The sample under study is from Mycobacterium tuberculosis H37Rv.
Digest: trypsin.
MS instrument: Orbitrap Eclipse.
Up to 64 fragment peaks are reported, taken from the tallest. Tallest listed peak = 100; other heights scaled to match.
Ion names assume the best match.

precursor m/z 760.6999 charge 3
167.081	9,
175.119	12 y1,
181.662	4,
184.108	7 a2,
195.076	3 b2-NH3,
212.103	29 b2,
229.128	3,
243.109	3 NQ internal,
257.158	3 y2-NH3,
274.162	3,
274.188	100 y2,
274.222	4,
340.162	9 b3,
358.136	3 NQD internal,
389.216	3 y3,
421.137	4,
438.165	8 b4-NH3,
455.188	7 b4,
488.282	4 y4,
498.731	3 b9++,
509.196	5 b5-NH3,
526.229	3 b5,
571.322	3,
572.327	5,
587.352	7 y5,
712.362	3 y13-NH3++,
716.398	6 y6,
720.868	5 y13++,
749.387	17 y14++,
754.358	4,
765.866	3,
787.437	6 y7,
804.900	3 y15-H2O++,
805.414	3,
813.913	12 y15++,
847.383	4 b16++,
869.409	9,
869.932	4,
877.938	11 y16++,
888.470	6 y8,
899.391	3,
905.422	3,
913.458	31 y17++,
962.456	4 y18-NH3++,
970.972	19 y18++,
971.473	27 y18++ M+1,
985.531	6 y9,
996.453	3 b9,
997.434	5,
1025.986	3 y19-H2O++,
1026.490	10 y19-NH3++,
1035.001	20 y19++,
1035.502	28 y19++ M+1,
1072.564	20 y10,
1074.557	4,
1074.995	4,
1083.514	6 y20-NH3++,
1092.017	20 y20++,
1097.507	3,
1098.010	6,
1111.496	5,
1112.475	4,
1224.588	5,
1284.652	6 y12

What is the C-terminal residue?
Arginine, written R.

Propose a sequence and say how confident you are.
PNQDAQEGRPDSPTAEVVDVR [firm]

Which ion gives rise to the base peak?
Peak m/z 274.188 -> y2: the last 2 residues (VR), charge 1+.

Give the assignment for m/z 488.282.
m/z 488.282 is labelled y4, which refers to the last 4 residues (VDVR), charge 1+.

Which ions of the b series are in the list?
b2, b3, b4, b5, b9 and b16.

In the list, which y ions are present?
y1, y2, y3, y4, y5, y6, y7, y8, y9, y10, y12, y13, y14, y15, y16, y17, y18, y19 and y20.